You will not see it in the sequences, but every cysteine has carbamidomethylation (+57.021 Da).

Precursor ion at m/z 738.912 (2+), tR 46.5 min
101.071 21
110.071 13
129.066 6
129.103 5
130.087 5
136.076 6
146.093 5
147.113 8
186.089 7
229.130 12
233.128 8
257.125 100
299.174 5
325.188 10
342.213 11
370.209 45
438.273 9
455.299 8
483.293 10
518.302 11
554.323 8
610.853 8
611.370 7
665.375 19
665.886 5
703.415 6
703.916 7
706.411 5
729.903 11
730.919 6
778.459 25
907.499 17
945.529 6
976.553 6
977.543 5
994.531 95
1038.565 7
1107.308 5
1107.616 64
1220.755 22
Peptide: AGQLLSELFTNRK
Posterior probability: 0.90
Could also be: AGQLISELFTNRK, 0.10
Modified residues: none | Monoisotopic mass: 1475.8096 Da | Explained intensity: 77%
Peaks accounted for (best match):
147.11,y1
518.30,y4
665.38,y5
778.46,y6
907.50,y7
994.53,y8
1107.62,y9
610.85,y10++
129.07,b2
257.13,b3
370.21,b4
483.29,b5
129.10,y1-H2O
130.09,y1-NH3
101.07,a2
229.13,a3
342.21,a4
455.30,a5
729.90,p-H2O++
186.09,internal GQ
299.17,internal GQL

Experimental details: Organism: Homo sapiens. The peptides come from proteins digested with trypsin. The fragments were produced by HCD.